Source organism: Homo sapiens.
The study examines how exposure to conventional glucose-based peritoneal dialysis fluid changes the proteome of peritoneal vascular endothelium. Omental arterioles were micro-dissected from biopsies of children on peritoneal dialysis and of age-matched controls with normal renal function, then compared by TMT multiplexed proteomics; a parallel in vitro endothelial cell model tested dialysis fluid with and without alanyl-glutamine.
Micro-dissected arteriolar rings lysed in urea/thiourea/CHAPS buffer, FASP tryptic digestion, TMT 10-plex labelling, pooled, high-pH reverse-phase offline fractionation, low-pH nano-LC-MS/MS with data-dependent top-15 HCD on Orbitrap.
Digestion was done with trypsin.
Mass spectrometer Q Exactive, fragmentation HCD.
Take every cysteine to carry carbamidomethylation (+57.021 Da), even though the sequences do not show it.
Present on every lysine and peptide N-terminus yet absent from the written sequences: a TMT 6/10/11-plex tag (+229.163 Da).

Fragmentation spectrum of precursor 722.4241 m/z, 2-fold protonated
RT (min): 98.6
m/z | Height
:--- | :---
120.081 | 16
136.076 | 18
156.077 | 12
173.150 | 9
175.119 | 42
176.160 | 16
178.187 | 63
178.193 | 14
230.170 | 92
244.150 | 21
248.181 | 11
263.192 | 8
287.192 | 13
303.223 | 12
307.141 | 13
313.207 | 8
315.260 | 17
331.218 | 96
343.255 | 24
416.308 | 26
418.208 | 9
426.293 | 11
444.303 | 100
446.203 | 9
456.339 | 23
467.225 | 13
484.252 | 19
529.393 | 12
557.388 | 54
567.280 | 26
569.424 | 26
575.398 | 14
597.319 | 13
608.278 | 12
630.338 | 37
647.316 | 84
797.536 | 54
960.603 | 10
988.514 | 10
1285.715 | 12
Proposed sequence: LLLLDYPPDR
Probability: 99%
Other possibilities: none
Share of listed intensity explained: 40%
Cleavages seen: 6 of 9
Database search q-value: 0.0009
From protein: Multifunctional procollagen lysine hydroxylase and glycosyltransferase LH3 (PLOD3, O60568)
Residues: 318-327
Protein's organism: Homo sapiens
Ions assigned: 175.119 = y1, 484.252 = y4, 647.316 = y5, 988.514 = y8, 343.255 = b1, 456.339 = b2, 569.424 = b3, 797.536 = b5, 960.603 = b6, 467.225 = y4-NH3, 315.260 = a1, 136.076 = imm Y, 230.170 = cleaved tag